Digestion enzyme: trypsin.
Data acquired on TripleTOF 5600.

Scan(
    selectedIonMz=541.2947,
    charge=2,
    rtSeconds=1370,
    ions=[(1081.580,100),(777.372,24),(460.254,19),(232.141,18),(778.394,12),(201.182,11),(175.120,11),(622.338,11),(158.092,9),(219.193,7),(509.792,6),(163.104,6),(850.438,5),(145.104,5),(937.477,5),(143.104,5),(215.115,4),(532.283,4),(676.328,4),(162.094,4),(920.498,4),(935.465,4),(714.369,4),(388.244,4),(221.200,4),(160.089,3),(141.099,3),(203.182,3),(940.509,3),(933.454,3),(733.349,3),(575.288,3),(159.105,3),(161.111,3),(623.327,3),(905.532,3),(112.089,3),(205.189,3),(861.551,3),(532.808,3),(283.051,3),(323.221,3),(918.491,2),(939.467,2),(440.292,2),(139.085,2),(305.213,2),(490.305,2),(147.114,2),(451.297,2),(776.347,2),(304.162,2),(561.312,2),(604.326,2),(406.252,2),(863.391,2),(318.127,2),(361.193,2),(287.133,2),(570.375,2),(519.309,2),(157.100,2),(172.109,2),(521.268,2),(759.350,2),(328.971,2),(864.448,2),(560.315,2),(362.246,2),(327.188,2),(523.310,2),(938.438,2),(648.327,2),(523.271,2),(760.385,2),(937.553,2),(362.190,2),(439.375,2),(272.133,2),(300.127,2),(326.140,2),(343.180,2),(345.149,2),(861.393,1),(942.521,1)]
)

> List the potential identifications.
(itraq8)-TTDVEGR (98%)

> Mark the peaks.
m/z 112.089: imm(R-NH3)
m/z 158.092: y1-NH3+
m/z 175.120: y1+
m/z 215.115: y2-NH3+
m/z 232.141: y2+
m/z 305.213: whole tag
m/z 460.254: y4+
m/z 604.326: b3-H2O+
m/z 622.338: b3+
m/z 676.328: y6+
m/z 1081.580: prec+